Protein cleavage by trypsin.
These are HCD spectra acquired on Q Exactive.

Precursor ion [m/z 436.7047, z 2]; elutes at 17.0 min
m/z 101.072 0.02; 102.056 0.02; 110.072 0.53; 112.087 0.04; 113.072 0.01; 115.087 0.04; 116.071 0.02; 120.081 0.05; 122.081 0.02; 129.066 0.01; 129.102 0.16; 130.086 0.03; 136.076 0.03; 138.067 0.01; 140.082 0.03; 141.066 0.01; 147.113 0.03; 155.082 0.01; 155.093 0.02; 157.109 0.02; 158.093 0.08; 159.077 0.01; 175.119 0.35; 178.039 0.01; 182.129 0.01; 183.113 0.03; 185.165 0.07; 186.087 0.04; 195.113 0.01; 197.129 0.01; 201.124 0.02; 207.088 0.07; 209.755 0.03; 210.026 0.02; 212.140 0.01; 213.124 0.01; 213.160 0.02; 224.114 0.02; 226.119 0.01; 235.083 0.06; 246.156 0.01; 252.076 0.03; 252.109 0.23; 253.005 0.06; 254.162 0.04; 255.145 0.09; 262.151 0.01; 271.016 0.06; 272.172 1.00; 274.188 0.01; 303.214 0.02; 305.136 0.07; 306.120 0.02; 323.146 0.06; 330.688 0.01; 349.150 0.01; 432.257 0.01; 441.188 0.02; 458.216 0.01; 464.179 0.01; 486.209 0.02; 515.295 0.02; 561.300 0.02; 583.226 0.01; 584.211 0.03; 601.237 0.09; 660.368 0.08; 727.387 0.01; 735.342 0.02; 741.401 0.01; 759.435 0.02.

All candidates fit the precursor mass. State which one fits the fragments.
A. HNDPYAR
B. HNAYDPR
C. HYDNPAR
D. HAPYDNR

Choose B, HNAYDPR. Matching the b and y ions to the spectrum gives 4 for A, 7 for B, 3 for C and 2 for D.

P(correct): 0.99
Peak annotations: imm. H at 110.072; imm. R-NH3 at 112.087; imm. Y at 136.076; y1-H2O at 157.109; y1-NH3 at 158.093; y1 at 175.119; internal NA at 186.087; a2 at 224.114; b2-NH3 at 235.083; b2 at 252.109; y2-H2O at 254.162; y2-NH3 at 255.145; y2 at 272.172; b3-H2O at 305.136; b3-NH3 at 306.120; b3 at 323.146; internal NAY at 349.150; a4 at 458.216; internal NAYD at 464.179; b4 at 486.209; b5-H2O at 583.226; b5-NH3 at 584.211; b5 at 601.237; y6 at 735.342